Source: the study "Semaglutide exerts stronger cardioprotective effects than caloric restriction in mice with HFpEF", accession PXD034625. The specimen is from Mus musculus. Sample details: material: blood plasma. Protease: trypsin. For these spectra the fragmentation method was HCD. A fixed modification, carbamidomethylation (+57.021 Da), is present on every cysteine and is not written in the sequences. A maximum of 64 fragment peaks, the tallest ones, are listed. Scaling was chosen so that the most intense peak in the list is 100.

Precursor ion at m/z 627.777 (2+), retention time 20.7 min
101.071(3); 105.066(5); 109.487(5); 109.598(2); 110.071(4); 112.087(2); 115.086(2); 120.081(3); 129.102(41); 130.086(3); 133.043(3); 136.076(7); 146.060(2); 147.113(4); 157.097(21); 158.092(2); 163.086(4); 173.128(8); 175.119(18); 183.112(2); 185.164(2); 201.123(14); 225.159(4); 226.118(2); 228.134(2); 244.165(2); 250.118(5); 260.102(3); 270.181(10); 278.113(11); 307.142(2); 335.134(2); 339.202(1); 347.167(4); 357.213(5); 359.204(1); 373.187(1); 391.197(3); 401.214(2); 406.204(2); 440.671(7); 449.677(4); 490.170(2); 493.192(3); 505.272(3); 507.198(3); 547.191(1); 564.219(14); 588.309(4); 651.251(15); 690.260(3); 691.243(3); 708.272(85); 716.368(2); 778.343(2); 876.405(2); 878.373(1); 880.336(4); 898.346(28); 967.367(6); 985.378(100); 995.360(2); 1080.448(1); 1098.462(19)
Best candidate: GVISW[Trp->Kynurenin]GSGCGDR
Confidence: highly likely
Alternative assignments: nothing close
Modified residues: oxidation to kynurenine on W5
Calculated mass: 1253.5459 Da
Bond coverage: 9 of 11
Source protein: Coagulation factor XII (F12, Q80YC5)
Location: 564-575
Species: Mus musculus
Stretches of unproven order: G1-V2, G10-D11
Peak annotations:
Imm-R-NH3	112.09
a2	129.10
Imm-C(cam)	133.04
b2	157.10
y1-NH3	158.09
internal IS-CO	173.13
y1	175.12
internal IS-H2O	183.11
internal IS	201.12
internal SW[Trp->Kynurenin]-CO	250.12
internal SW[Trp->Kynurenin]-H2O	260.10
b3	270.18
internal SW[Trp->Kynurenin]	278.11
internal SW[Trp->Kynurenin]G	335.13
b4-H2O	339.20
y3	347.17
b4	357.21
internal ISW[Trp->Kynurenin]-H2O	373.19
internal ISW[Trp->Kynurenin]	391.20
y8-H2O++	440.67
y8++	449.68
y4-NH3	490.17
y9++	493.19
y4	507.20
y5-NH3	547.19
y5	564.22
y6	651.25
y7-H2O	690.26
y7-NH3	691.24
y7	708.27
y8-H2O	880.34
y8	898.35
y9-H2O	967.37
y9	985.38
b11	1080.45
y10	1098.46